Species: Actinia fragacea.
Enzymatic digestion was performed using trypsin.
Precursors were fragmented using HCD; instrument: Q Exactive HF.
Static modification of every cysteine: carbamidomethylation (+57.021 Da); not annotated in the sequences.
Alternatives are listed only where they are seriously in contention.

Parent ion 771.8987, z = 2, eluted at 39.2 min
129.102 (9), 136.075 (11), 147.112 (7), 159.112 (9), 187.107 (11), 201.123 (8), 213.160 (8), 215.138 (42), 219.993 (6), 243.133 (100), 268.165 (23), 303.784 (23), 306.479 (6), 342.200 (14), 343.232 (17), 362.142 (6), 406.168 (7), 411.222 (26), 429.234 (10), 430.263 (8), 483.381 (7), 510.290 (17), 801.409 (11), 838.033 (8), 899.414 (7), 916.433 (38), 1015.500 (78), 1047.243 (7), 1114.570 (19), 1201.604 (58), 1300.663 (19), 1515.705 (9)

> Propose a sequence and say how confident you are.
LEVSVVDEQNSPVK
P(correct): 99%
Next best: none

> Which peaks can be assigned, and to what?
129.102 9 y1-H2O+
136.075 11 none
147.112 7 y1+
159.112 9 internal VS-CO
187.107 11 internal VS
201.123 8 none
213.160 8 none
215.138 42 a2+
219.993 6 none
243.133 100 b2+
268.165 23 none
303.784 23 none
306.479 6 none
342.200 14 b3+
343.232 17 y3+
362.142 6 none
406.168 7 none
411.222 26 b4-H2O+
429.234 10 b4+
430.263 8 y4+
483.381 7 none
510.290 17 b5-H2O+
801.409 11 y7+
838.033 8 none
899.414 7 y8-NH3+
916.433 38 y8+
1015.500 78 y9+
1047.243 7 none
1114.570 19 y10+
1201.604 58 y11+
1300.663 19 y12+
1515.705 9 none

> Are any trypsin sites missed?
Zero.